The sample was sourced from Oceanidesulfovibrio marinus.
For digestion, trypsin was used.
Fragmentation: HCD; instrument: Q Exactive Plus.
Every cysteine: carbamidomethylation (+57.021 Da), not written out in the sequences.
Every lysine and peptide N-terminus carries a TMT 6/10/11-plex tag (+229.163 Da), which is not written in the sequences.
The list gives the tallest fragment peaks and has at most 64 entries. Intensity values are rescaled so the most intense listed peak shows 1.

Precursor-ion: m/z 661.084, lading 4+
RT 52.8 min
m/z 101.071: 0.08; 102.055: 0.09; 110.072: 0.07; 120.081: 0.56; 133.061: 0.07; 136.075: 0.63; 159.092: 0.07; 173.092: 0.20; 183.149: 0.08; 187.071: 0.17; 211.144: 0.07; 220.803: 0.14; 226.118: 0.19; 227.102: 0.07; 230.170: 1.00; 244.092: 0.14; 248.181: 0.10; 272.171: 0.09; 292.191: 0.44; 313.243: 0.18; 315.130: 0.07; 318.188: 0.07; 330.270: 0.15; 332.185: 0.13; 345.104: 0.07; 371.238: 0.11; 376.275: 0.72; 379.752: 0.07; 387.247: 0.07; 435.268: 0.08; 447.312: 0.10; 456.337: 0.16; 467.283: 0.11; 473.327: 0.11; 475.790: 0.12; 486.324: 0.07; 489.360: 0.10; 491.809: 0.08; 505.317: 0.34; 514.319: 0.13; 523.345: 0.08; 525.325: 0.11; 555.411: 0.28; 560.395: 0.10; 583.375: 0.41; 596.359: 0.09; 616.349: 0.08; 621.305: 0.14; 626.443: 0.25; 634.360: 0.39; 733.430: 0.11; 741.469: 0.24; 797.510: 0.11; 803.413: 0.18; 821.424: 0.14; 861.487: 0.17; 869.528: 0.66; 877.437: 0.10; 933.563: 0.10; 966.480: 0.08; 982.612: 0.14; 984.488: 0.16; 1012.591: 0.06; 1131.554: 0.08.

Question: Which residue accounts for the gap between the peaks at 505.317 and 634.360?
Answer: The step is 129.043; glutamate (E) has residue mass 129.043 and matches it.

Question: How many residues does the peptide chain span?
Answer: A total of 19 residues.

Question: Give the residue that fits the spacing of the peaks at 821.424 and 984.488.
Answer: A difference of 163.064 is observed; it matches tyrosine (Y), residue mass 163.063.

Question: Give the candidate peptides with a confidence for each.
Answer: EFDLSYFNTGDYVGAVEEK (confidence 99%)

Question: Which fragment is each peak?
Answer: 376.275 (y1) | 505.317 (y2) | 634.360 (y3) | 733.430 (y4) | 861.487 (y6) | 621.305 (b3) | 821.424 (b5) | 984.488 (b6) | 1131.554 (b7) | 616.349 (y3-H2O) | 803.413 (b5-H2O) | 966.480 (b6-H2O) | 102.055 (immonium E) | 120.081 (immonium F) | 136.075 (immonium Y) | 230.170 (intact tag)